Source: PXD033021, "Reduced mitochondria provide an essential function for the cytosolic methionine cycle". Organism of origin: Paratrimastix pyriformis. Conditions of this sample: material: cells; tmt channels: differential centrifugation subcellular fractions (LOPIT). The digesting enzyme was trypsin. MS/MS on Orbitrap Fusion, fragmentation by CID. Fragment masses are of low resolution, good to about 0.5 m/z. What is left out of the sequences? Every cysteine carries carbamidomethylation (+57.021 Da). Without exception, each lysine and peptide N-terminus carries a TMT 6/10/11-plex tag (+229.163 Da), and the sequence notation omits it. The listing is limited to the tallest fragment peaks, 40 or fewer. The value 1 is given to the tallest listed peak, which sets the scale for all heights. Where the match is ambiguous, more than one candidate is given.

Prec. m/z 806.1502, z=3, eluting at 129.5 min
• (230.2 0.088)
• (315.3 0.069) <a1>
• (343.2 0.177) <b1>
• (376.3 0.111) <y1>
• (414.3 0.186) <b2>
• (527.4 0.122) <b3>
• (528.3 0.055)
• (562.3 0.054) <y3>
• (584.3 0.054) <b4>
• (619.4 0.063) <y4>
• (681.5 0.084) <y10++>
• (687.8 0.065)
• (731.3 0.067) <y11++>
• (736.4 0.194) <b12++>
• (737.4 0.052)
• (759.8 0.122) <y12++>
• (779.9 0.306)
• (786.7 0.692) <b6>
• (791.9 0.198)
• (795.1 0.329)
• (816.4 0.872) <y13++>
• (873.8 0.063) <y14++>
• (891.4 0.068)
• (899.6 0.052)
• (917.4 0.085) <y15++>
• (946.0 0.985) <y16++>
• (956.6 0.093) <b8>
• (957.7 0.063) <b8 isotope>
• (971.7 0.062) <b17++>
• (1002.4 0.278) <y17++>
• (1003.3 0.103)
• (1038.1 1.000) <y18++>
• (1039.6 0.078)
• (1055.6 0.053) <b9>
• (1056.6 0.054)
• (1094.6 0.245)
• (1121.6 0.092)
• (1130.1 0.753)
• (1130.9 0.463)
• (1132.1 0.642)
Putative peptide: IALGSDLGVFLRPTQGSVK
Est. probability: 0.99
PTMs: only the fixed ones; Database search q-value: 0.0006; Protein match: Tenascin (PAPYR_951, A0ABQ8UT77); Position in protein: 1685-1703; Taxon: Paratrimastix pyriformis; Termini: one end was not made by the enzyme; Order not fixed by the main ion series: F10-R12, P13-Q15